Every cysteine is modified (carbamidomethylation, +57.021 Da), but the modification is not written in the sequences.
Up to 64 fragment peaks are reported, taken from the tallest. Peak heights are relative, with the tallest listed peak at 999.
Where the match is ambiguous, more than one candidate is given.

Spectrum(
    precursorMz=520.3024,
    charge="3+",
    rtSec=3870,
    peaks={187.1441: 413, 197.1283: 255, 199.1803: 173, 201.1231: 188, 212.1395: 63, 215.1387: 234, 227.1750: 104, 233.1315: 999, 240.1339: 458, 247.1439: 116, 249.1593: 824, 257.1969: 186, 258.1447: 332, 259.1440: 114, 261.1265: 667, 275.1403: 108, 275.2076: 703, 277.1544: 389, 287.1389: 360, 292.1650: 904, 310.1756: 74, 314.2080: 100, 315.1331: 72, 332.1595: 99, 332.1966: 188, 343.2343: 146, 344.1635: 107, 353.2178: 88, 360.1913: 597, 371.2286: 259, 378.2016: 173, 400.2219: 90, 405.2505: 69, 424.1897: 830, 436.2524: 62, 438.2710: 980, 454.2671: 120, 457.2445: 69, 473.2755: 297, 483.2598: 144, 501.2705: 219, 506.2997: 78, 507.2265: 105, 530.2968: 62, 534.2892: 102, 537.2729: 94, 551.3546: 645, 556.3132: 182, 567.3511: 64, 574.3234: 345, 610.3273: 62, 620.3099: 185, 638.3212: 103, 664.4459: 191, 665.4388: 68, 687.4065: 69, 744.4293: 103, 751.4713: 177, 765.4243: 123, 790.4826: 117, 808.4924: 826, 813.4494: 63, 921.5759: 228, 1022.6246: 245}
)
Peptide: M[+15.9949]LYLTLGSLIYKK
Estimated confidence: 99%
Alternatives: none
Mods: oxidation on M1
Theoretical neutral mass: 1557.8840 Da
Error: +0.9 ppm
Intensity explained: 80%
Bonds covered: 9 of 12
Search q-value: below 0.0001
Measured neutral mass: 1557.885 Da
Order not shown by the fragments: M1-L2, S8-L9
Interpreted peaks:
mz,ion
187.14,int LT-28
197.13,b2-64
199.18,int LI-28
201.12,int SL
215.14,int LT
227.18,int LI
233.13,a2
240.13,int LGS-18
249.16,int LY-28
257.20,y2-18
258.14,int LGS
261.13,b2
275.21,y2
277.15,int LY
292.17,int YK
314.21,int SLI
360.19,b3-64
371.23,int LGSL
378.20,int YLT
405.25,int IYK
424.19,b3
438.27,y3
473.28,b4-64
537.27,b4
551.35,y4
574.32,b5-64
610.33,a5
620.31,b5-18
638.32,b5
687.41,b6-64
744.43,b7-64
751.47,y6
790.48,y7-18
808.49,y7
921.58,y8
1022.62,y9

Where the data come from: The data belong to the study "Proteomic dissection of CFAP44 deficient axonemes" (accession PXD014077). Taxonomy: Leishmania mexicana MHOM/GT/2001/U1103. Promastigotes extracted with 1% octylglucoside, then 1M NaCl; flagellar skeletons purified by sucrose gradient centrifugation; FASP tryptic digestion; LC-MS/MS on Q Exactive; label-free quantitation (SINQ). The sample: strain: MHOM/GT/2001/U1103 Cas9 T7; material: flagellar skeletons (axonemes) of promastigotes; genotype: parental (Cas9 T7); extract: detergent- and salt-insoluble flagellar skeleton fraction. The digesting enzyme was trypsin. MS/MS on Q Exactive, fragmentation by HCD.